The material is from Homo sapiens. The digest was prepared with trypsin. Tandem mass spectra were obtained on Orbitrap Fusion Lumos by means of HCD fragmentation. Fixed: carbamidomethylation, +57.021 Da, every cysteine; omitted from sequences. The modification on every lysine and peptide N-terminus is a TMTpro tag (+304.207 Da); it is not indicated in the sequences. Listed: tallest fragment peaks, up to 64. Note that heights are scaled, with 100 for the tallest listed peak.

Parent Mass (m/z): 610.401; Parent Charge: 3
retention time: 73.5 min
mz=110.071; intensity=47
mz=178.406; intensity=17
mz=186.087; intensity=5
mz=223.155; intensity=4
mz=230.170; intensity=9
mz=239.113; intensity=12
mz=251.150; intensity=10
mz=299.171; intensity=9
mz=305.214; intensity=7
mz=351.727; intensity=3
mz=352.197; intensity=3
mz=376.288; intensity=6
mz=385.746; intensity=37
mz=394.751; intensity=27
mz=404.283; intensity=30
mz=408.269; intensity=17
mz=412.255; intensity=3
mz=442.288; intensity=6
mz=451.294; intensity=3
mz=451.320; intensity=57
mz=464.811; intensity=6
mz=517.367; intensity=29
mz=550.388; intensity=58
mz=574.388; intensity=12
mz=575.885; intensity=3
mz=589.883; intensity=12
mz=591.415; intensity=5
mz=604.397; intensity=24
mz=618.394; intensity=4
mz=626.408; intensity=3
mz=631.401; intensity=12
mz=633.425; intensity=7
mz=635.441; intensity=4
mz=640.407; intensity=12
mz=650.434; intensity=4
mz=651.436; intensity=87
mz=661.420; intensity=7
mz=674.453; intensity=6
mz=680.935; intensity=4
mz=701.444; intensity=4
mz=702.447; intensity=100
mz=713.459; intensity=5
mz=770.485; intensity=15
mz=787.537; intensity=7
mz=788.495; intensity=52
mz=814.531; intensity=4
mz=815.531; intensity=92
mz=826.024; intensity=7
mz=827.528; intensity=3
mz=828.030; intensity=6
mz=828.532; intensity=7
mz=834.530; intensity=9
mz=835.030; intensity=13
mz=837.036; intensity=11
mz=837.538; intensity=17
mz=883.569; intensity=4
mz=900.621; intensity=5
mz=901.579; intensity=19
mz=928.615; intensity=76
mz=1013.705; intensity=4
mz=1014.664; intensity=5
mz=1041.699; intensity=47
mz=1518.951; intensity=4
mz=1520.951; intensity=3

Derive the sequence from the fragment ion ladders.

Precursor (3+) at m/z 610.401: neutral mass 1828.181 Da.

y series, read from the C-terminus, beginning at water plus a proton (19.018):
y1 451.320: +432.302 = K(+304.21)
y2 550.388: +99.068 = V
y3 651.436: +101.048 = T
y4 788.495: +137.059 = H
y5 901.579: +113.084 = L/I
y6 1014.664: +113.085 = L/I
Gap between the last y ion and the whole peptide (MH+): 814.52 = residues not identified by this step

Here is the b series, read from the N-terminus and starting from a proton (1.007):
b1 404.283: +403.276 = V with the terminal +304.21
b2 517.367: +113.084 = L/I
b3 574.388: +57.021 = G
b4 702.447: +128.059 = Q
b5 815.531: +113.084 = L/I
b6 928.615: +113.084 = L/I
b7 1041.699: +113.084 = L/I

Assigned peptide VIGQLLLHTVK, theoretical mass 1828.180 Da. The masses do not tell L from I, so that choice is not read from the ladders.

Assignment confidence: 99%
Ion assignments: [(110.071, "imm(H)"), (186.087, "int(GQ)"), (223.155, "int(LH-CO)"), (239.113, "int(HT)"), (251.150, "int(LH)"), (299.171, "int(IGQ)"), (305.214, "intact tag"), (352.197, "int(LHT)"), (376.288, "a1"), (385.746, "y4-H2O++"), (394.751, "y4++"), (404.283, "b1"), (412.255, "int(IGQL)"), (442.288, "y5-H2O++"), (451.294, "y5++"), (451.320, "y1"), (517.367, "b2"), (550.388, "y2"), (574.388, "b3"), (589.883, "b8++"), (604.397, "prec-H2O+++"), (631.401, "b9-H2O++"), (633.425, "y3-H2O"), (640.407, "b9++"), (651.436, "y3"), (674.453, "a4"), (680.935, "b10-H2O++"), (702.447, "b4"), (713.459, "y10++"), (770.485, "y4-H2O"), (787.537, "a5"), (788.495, "y4"), (815.531, "b5"), (883.569, "y5-H2O"), (900.621, "a6"), (901.579, "y5"), (928.615, "b6"), (1013.705, "a7"), (1014.664, "y6"), (1041.699, "b7")]